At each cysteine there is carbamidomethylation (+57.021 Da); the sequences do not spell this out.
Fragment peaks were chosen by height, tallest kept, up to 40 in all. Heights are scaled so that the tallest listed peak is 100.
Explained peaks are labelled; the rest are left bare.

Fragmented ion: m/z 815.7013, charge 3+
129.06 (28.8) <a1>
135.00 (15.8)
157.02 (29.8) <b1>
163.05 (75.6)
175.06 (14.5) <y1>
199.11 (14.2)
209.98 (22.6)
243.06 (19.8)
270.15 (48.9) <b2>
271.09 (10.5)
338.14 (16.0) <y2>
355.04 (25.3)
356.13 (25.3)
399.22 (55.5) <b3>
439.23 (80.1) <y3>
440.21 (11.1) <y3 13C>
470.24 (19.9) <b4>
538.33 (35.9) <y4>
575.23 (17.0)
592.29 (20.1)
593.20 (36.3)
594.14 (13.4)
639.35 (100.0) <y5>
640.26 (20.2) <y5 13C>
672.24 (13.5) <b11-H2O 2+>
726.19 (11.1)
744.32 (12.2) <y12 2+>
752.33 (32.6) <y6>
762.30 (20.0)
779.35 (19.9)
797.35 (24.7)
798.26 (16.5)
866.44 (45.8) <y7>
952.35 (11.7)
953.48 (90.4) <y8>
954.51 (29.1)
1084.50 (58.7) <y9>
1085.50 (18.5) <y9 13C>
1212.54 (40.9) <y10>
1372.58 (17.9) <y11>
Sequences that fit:
  [+43.0058]-LIEAEDNMNCQMSNITVTYR: 85%
Elemental formula: C99H161N29O37S3
Precursor mass error: +2.1 ppm
Matched intensity: 65%
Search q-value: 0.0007
Protein's organism: Homo sapiens
Stretches of unproven order: E5-M8

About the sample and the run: Sampled organism(s): Homo sapiens. Cleavage enzyme: trypsin. The instrument in this experiment was Orbitrap Fusion Lumos; ions were fragmented by HCD. Fragments were measured at unit resolution, so match them within 0.5 m/z.